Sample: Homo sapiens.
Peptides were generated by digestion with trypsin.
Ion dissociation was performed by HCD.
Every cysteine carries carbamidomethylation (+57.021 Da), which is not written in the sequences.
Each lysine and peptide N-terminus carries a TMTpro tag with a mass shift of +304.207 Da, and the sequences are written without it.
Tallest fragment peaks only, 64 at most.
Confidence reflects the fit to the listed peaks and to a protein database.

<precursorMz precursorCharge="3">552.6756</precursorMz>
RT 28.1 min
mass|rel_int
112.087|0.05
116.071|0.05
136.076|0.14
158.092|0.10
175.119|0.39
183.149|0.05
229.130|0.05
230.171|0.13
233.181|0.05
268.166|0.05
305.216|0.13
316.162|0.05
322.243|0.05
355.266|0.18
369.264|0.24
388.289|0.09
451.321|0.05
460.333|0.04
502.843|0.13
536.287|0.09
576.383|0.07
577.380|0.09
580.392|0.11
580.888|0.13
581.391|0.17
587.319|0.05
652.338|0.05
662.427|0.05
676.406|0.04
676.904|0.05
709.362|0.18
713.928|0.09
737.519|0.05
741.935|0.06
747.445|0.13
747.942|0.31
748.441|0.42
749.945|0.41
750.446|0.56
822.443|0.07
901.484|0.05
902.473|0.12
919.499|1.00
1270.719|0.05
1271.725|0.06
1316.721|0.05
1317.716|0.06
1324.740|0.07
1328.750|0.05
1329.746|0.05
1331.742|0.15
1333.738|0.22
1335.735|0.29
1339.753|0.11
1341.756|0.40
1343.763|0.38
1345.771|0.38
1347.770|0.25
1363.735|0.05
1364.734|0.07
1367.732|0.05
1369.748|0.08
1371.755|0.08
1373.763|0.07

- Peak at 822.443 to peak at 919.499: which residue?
  gap=97.056; residue=proline (P); residue mass=97.053

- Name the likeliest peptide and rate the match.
  KPLGVGYSAR (confident)

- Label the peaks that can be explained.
  112.087 immonium R-NH3; 136.076 immonium Y; 158.092 y1-NH3; 175.119 y1; 229.130 y2-NH3; 268.166 internal PLG; 305.216 cleaved tag; 316.162 y3-NH3; 369.264 b1²⁺; 502.843 b4²⁺; 580.888 b6²⁺; 581.391 b6²⁺ iso1; 587.319 internal PLGVGY; 652.338 y6; 662.427 b7²⁺; 709.362 y7; 737.519 b1; 822.443 y8; 901.484 y9-H2O; 902.473 y9-NH3; 919.499 y9

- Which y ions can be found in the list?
  y1, y6, y7, y8 and y9.